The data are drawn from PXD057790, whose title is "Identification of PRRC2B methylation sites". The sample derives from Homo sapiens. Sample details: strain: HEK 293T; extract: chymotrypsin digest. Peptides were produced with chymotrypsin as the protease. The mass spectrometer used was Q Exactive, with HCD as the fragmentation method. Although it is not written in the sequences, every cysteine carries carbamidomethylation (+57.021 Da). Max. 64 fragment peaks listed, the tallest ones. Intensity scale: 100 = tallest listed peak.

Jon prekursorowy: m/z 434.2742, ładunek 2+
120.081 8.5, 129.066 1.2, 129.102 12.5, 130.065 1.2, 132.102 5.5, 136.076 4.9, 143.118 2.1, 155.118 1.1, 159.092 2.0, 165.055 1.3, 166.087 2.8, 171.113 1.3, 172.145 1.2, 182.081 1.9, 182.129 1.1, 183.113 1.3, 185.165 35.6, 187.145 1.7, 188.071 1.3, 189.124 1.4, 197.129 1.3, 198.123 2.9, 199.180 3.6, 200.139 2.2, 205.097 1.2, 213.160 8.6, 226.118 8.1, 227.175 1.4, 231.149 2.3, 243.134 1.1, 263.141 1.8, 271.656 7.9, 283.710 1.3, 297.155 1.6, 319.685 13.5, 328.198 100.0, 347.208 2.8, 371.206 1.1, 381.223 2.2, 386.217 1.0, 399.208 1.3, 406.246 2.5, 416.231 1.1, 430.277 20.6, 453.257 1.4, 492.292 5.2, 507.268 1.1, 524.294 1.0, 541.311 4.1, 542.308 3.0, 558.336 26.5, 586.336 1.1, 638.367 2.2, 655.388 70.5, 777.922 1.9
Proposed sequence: LVPQARAL
How sure: high, 99%
Calculated mass: 866.5338 Da; Error: +0.1 ppm; Intensity explained: 76%; Backbone bonds with an ion: 4 of 7; From protein: Lon protease homolog, mitochondrial (LONP1, P36776); Observed mass: 866.534 Da; Stretches of unproven order: L1-V2, A5-A7
Fragment annotation: 328.198 y6++; 655.388 y6; 185.165 a2; 558.336 y5; 430.277 y4; 319.685 y6-NH3++; 213.160 b2; 226.118 internal-PQ; 132.102 y1; 541.311 y5-NH3; 198.123 internal-PQ-CO; 638.367 y6-NH3; 297.155 internal-PQA; 453.257 internal-PQAR; 197.129 internal-VP; 524.294 internal-PQARA